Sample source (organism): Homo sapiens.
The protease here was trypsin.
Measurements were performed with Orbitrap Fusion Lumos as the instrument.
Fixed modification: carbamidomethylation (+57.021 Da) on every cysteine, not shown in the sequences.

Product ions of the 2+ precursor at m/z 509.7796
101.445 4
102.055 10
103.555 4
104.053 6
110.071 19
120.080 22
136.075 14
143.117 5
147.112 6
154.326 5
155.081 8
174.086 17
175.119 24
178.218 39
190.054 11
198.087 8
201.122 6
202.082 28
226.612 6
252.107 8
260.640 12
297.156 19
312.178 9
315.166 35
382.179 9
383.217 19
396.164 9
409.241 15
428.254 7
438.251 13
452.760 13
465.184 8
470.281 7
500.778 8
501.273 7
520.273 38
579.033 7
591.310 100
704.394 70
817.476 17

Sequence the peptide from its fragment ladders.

With a charge of 2+, the precursor at m/z 509.7796 amounts to 1017.545 Da as a neutral molecule.

y ladder, read from the C-terminal end, beginning with water plus a proton (19.018):
y1 175.119: +156.101 = R
y2 312.178: +137.059 = H
y3 383.217: +71.039 = A
y4 520.273: +137.056 = H
y5 591.310: +71.037 = A
y6 704.394: +113.084 = L/I
y7 817.476: +113.082 = L/I
Last y -> MH+ (whole peptide): 201.08 = a gap (could be N + S, in either order)

The b ions, taken from the N-terminus, build up from a proton (1.007):
b2 202.082: +201.075 = a gap (could be N + S, in either order)
b3 315.166: +113.084 = L/I
b4 428.254: +113.088 = L/I

Reading, N- to C-terminus: [201.075 Da]LLAHAHR (unresolved stretches are given as masses). Mass does not tell L from I, so L stands for either.

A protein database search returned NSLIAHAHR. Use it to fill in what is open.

- NS: calculated 201.075, observed 201.075
Calculated mass 1017.547 Da; observed 1017.545 Da.

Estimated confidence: 0.99
Matched peaks: 591.310 y5, 704.394 y6, 520.273 y4, 315.166 b3, 202.082 b2, 175.119 y1, 297.156 b3-H2O, 110.071 immonium H, 383.217 y3, 174.086 a2, 817.476 y7, 409.241 y7^2, 452.760 y8^2, 260.640 y4^2, 312.178 y2, 500.778 p-H2O^2, 428.254 b4, 201.122 SL internal